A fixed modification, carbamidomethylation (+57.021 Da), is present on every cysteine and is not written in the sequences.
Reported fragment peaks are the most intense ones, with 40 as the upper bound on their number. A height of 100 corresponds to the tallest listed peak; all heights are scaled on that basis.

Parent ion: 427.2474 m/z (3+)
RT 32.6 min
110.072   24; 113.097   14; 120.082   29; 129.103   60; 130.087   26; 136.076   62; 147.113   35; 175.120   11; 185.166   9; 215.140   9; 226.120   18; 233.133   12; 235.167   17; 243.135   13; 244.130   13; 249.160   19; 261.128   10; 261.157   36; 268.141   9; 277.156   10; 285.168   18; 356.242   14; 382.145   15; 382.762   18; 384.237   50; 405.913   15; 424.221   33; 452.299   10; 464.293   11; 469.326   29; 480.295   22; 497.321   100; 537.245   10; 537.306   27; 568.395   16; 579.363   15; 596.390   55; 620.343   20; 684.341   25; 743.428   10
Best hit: QRVIVM(ox)LYNK (prob. 0.99)
PTMs: oxidation on M6
Elemental formula: C57H98N16O15S
Theoretical neutral mass: 1278.7118 Da
Error: +6.7 ppm
Share of listed intensity explained: 78%
Backbone bonds with an ion: 8 of 9
Observed mass: 1278.720 Da
Order not fixed by the main ion series: Q1-R2
Peaks accounted for:
- 129.103: y1-18
- 130.087: y1-17
- 136.076: immonium Y
- 147.113: y1
- 233.133: internal-M(ox)L-28
- 244.130: y2-17
- 249.160: internal-LY-28
- 261.128: internal-M(ox)L
- 261.157: y2
- 268.141: b2-17
- 277.156: internal-LY
- 285.168: b2
- 356.242: a3
- 384.237: b3
- 405.913: precursor-64^3
- 424.221: y3
- 469.326: a4
- 480.295: b4-17
- 497.321: b4
- 537.306: y4
- 568.395: a5
- 579.363: b5-17
- 596.390: b5
- 620.343: y5-64
- 684.341: y5
- 743.428: b6

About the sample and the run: organism=Homo sapiens. Experimental condition: strain: HEK293; material: cells; fraction: 13. Enzymatic digestion was performed using trypsin. Fragmentation by HCD.